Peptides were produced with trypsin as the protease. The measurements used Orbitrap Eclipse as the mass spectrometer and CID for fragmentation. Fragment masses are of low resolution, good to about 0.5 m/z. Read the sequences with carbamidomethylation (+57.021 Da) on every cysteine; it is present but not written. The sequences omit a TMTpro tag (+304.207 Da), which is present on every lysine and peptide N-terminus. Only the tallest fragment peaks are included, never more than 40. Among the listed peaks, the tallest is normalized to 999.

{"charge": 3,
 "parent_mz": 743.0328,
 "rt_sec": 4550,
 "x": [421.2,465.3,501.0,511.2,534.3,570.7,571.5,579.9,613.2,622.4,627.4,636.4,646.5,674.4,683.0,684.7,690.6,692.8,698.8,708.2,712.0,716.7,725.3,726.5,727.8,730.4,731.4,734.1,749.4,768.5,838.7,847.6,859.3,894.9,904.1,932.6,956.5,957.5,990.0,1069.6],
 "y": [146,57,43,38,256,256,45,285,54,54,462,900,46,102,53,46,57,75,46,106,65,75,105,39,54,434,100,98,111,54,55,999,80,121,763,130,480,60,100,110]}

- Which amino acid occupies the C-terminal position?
  Aspartate, symbol D.

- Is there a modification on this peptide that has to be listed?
  Modifications to report: none.

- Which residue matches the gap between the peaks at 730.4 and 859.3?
  The gap equals 128.9 and corresponds to glutamate (E), which has a residue mass of 129.0.

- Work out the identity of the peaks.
  847.6  b13++
636.4  b9++
904.1  b14++
956.5  y9+
627.4  b9-H2O++
730.4  y7+
579.9  b8++
534.3  y5+
421.2  y4+
932.6  b15++
749.4  b11++
1069.6  y10+
990.0  b16++
731.4  y7+ 13C
859.3  y8+
957.5  y9+ 13C
465.3  b5++
501.0  b6++

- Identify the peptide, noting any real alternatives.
  LMEHNAGTLPEPVLGDDD
Estimated probability: 99%
Not ruled out: n/a

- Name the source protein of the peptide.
  Histidine phosphatase family protein (DEJ46_26625, A0A5P2AVR1), residues 200 to 217.

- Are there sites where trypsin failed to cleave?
  No, none.